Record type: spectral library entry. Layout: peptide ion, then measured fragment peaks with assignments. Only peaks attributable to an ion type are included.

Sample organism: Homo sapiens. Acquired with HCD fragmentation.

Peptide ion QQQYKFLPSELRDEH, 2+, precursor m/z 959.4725
136.075; 4 = immonium Y
156.076; 10 = y1
239.113; 18 = b2-H2O
240.097; 26 = b2-NH3
257.124; 26 = b2
264.133; 5 = int(QY-CO)
285.118; 3 = y2
292.128; 3 = int(QY)
292.164; 11 = int(YK)
367.172; 16 = b3-H2O
368.155; 50 = b3-NH3
385.182; 16 = b3
530.234; 8 = b4-H2O
531.216; 9 = b4-NH3
548.244; 4 = b4
658.331; 7 = b5-H2O
669.330; 16 = y5
805.400; 4 = b6-H2O
806.382; 19 = b6-NH3
822.410; 4 = y13-H2O^2
823.407; 6 = b6
873.432; 5 = b14-NH3^2
881.941; 8 = b14^2
882.438; 13 = b14^2 iso1
885.406; 5 = y7
918.483; 6 = b7-H2O
919.467; 9 = b7-NH3
936.492; 7 = b7
950.469; 26 = parent-H2O^2
950.965; 36 = parent-NH3^2
964.448; 5 = y8-H2O
965.432; 6 = y8-NH3
982.456; 100 = y8
1095.539; 38 = y9
1242.610; 52 = y10
1370.702; 26 = y11
1533.766; 19 = y12
1644.807; 3 = y13-NH3
1661.826; 9 = y13
Certainty: 99%

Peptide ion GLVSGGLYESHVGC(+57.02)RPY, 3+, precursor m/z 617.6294
102.055; 2 = immonium E
136.075; 5 = immonium Y
143.117; 32 = a2
159.112; 3 = int(VS-CO)
171.112; 18 = b2
187.107; 5 = int(VS)
202.081; 3 = int(SGG)
228.132; 2 = int(GGL)
270.179; 7 = b3
279.132; 4 = y2
315.163; 5 = int(SGGL)
357.212; 2 = b4
435.234; 2 = y3
488.224; 6 = y8^2
543.743; 2 = y9-H2O^2
552.745; 4 = y9^2
634.277; 19 = y10^2
652.283; 26 = y5
690.825; 5 = y11^2
719.326; 13 = y12^2
747.838; 41 = y13^2
751.351; 13 = y6
782.350; 7 = y14-H2O^2
782.838; 3 = y14-NH3^2
791.355; 100 = y14^2
831.879; 5 = y15-H2O^2
840.888; 27 = y15^2
888.409; 11 = y7
975.439; 16 = y8
1104.478; 14 = y9
1267.551; 11 = y10
Certainty: 99%

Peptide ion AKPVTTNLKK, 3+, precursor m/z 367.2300
84.081; 37 = immonium K-NH3
86.097; 43 = immonium L/I
101.108; 2 = immonium K
129.102; 100 = y1-H2O
130.086; 9 = y1-NH3
147.113; 17 = y1
182.129; 2 = b2-H2O
183.113; 12 = b2-NH3
200.139; 12 = b2
275.208; 2 = y2
300.855; 5 = y8^3
430.229; 2 = int(TTNL)
441.774; 4 = y8-H2O^2
450.779; 26 = y8^2
502.337; 2 = y4
603.386; 3 = y5
704.429; 19 = y6
803.498; 6 = y7
Certainty: 90%

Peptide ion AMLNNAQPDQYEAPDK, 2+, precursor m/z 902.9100
129.103; 11 = y1-H2O
130.087; 6 = y1-NH3
147.113; 10 = y1
175.091; 12 = a2
203.085; 17 = b2
213.088; 5 = int(PD)
228.135; 8 = int(LN)
229.094; 7 = int(NN)
262.140; 6 = y2
300.131; 9 = int(NNA)
316.168; 5 = b3
341.146; 10 = int(QPD)
342.178; 5 = int(LNN)
359.194; 34 = y3
413.218; 5 = int(LNNA)
430.231; 25 = y4
527.229; 13 = b5-NH3
541.269; 5 = y5-H2O
544.257; 6 = b5
559.272; 8 = y5
598.269; 11 = b6-NH3
704.287; 15 = int(PDQYEA)
722.339; 10 = y6
726.322; 9 = b7-NH3
743.359; 5 = b7
850.396; 8 = y7
965.422; 5 = y8
1044.470; 6 = y9-H2O
1062.476; 100 = y9
1172.514; 6 = y10-H2O
1173.505; 20 = y10-NH3
1190.528; 10 = y10
1261.567; 12 = y11
1375.627; 8 = y12
Certainty: 99%

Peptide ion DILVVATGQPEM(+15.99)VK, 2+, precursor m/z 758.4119
101.071; 14 = immonium Q
102.055; 8 = immonium E
129.102; 48 = y1-H2O
201.123; 64 = a2
229.118; 100 = b2
342.202; 85 = b3
374.136; 13 = int(PEM(+15.99))
393.218; 9 = y3
441.270; 26 = b4
473.204; 7 = int(PEM(+15.99)V)
555.313; 39 = y5-CH4SO
619.312; 45 = y5
804.394; 15 = y7
841.439; 13 = y8-CH4SO
905.442; 14 = y8
912.475; 20 = y9-CH4SO
976.474; 16 = y9
1011.541; 18 = y10-CH4SO
1075.542; 14 = y10
Certainty: 99%